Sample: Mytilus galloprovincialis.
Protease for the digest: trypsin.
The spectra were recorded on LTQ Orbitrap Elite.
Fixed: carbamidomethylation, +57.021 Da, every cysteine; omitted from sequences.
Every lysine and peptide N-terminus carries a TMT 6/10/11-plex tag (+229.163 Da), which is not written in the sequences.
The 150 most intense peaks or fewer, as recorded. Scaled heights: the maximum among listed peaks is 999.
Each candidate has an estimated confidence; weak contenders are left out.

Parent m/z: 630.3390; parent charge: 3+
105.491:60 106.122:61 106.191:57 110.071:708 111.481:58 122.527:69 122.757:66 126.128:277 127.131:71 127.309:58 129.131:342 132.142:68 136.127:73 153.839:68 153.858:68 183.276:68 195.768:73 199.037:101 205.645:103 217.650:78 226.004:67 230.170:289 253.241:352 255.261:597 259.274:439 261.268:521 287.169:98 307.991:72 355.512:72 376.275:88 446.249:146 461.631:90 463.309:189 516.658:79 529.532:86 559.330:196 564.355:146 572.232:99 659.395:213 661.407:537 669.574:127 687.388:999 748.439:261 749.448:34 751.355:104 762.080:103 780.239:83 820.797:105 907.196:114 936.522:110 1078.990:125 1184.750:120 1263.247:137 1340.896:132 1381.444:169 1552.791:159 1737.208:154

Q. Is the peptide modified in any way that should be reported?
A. No modification to report.

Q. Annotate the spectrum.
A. 110.071 [immonium H]; 126.128 [tag reporter]; 127.131 [tag reporter]; 129.131 [tag reporter]; 230.170 [whole tag]; 376.275 [y1+]; 446.249 [b2+]; 463.309 [y2+]; 559.330 [b3+]; 564.355 [y3+]; 659.395 [a4+]; 661.407 [y4+]; 687.388 [b4+]; 748.439 [y5+]; 749.448 [y5+ isotope]; 936.522 [y7+]

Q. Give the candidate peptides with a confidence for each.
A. SELQHESTSPTSK
Confidence: confident, 99%